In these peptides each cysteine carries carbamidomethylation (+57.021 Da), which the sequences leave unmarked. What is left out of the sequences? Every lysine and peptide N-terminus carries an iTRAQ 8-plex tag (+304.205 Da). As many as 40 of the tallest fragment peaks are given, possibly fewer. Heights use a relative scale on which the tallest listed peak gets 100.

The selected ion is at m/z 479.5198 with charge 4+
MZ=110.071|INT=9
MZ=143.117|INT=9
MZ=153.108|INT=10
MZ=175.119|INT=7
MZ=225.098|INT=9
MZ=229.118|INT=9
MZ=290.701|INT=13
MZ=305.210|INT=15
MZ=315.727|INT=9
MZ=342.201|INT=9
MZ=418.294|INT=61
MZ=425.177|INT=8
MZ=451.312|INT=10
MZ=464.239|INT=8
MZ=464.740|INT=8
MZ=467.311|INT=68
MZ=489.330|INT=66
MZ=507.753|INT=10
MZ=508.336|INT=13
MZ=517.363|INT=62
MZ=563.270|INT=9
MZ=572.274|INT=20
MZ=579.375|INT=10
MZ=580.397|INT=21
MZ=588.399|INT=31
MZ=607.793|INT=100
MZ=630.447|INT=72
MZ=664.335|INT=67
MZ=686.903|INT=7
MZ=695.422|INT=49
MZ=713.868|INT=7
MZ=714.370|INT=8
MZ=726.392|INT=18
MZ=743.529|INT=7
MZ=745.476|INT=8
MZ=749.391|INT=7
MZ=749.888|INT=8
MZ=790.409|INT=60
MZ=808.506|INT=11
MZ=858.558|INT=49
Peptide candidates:
1. LAVLAESHPELFER (very strong)
Precursor error: -0.9 ppm
Protein match: Helicase ATP-binding domain-containing protein (PTTT1_LOCUS40659, A0A8J9X5G1)
Location: 586-599
Species: Phaeodactylum tricornutum
Fragment ions:
| m/z | ion |
|---|---|
| 110.071 | immonium H |
| 175.119 | y(1) |
| 225.098 | int(SH) |
| 305.210 | intact tag |
| 418.294 | b(1) |
| 425.177 | int(AESH) |
| 464.239 | y(7) 2+ |
| 464.740 | y(7) 2+ 13C |
| 489.330 | b(2) |
| 507.753 | y(8) 2+ |
| 563.270 | y(9)-H2O 2+ |
| 572.274 | y(9) 2+ |
| 588.399 | b(3) |
| 607.793 | y(10) 2+ |
| 664.335 | y(11) 2+ |
| 713.868 | y(12) 2+ |
| 714.370 | y(12) 2+ 13C |
| 749.391 | y(13) 2+ |
| 749.888 | y(13) 2+ 13C |
| 790.409 | y(6) |

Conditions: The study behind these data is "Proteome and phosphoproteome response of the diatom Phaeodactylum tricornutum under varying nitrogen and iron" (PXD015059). The biological source of the sample is Phaeodactylum tricornutum. Conditions of this sample: material: cells. The protease used was trypsin. Measurements were performed with LTQ Orbitrap Velos as the instrument.